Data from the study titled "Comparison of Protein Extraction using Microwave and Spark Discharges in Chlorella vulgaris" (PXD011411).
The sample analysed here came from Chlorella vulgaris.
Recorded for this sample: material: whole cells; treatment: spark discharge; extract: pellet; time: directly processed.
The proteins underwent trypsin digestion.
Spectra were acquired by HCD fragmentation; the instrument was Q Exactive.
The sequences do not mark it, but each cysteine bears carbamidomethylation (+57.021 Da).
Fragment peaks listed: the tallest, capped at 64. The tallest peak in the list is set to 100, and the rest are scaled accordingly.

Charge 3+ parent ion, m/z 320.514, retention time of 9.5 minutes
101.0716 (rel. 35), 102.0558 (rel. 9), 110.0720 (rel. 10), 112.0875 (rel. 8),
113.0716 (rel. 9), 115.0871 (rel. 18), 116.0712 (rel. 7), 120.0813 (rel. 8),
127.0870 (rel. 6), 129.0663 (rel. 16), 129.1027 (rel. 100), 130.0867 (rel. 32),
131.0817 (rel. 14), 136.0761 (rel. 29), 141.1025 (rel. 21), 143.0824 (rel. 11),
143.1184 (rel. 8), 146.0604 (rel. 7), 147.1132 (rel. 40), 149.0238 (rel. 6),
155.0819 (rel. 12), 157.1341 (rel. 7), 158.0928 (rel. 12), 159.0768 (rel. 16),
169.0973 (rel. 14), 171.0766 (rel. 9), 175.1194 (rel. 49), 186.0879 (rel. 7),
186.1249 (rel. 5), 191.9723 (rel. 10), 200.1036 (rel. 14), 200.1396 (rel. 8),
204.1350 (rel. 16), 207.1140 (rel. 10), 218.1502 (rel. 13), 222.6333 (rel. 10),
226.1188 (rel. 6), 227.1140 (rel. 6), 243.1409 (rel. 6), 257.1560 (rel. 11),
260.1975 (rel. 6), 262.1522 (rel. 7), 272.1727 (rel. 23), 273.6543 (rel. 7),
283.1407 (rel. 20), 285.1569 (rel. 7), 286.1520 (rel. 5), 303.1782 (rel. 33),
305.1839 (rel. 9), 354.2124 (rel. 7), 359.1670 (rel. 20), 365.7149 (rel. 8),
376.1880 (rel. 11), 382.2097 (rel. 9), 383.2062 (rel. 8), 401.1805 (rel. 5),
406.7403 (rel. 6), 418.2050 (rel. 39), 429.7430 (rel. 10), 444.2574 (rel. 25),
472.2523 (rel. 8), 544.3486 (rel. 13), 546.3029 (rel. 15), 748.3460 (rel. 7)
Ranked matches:
  TGAALKDGAR, probability 99%
Monoisotopic mass: 958.5196 Da
Intensity explained: 27%
Bond coverage: 7 of 9
Protein match: Antifreeze protein (D9Q98_007843, A0A9D4THP8)
Labelled peaks:
112.0875  immonium R-NH3
131.0817  a2
158.0928  y1-NH3
159.0768  b2
175.1194  y1
200.1036  GAA internal
273.6543  y5++
283.1407  b4-H2O
286.1520  y3-NH3
303.1782  y3
365.7149  y7++
401.1805  y4-NH3
418.2050  y4
429.7430  y9++
546.3029  y5